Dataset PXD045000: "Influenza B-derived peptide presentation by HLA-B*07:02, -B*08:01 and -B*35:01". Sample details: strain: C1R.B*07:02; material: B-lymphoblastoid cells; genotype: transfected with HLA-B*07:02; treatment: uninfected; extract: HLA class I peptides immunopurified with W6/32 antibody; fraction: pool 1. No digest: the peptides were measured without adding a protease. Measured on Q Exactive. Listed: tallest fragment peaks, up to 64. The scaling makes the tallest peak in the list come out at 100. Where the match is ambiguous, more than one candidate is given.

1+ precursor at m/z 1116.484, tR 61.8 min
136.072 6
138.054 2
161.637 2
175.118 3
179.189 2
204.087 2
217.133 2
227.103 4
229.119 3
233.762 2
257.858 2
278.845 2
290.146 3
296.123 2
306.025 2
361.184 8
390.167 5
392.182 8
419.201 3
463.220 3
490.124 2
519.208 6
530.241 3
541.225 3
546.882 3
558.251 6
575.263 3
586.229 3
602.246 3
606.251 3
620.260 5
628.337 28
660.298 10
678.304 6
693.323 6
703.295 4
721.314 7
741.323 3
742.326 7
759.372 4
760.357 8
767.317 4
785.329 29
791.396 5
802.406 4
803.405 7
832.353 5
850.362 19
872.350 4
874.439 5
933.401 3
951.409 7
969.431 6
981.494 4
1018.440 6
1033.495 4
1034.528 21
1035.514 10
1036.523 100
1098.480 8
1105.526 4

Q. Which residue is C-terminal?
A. Phenylalanine, F.

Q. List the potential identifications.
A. FPSPEYETF
Estimated confidence: very strong
Competing matches: nothing close

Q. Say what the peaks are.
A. 785.329 is y(6) | 872.350 is y(7) | 969.431 is y(8) | 558.251 is b(5) | 721.314 is b(6) | 850.362 is b(7) | 951.409 is b(8) | 541.225 is y(4)-H2O | 767.317 is y(6)-H2O | 703.295 is b(6)-H2O | 832.353 is b(7)-H2O | 933.401 is b(8)-H2O | 217.133 is a(2) | 693.323 is a(6) | 1098.480 is precursor-H2O | 390.167 is internal-PEY | 519.208 is internal-PEYE | 136.072 is imm(Y)

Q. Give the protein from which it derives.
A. Endoribonuclease Dicer (DICER1, Q9UPY3), residues 960 to 968.

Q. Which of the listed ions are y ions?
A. y6, y7 and y8.

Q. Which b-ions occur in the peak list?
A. b5, b6, b7 and b8.

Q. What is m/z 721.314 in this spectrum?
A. m/z 721.314 is identified as b(6), representing the first 6 residues (FPSPEY), charge 1+.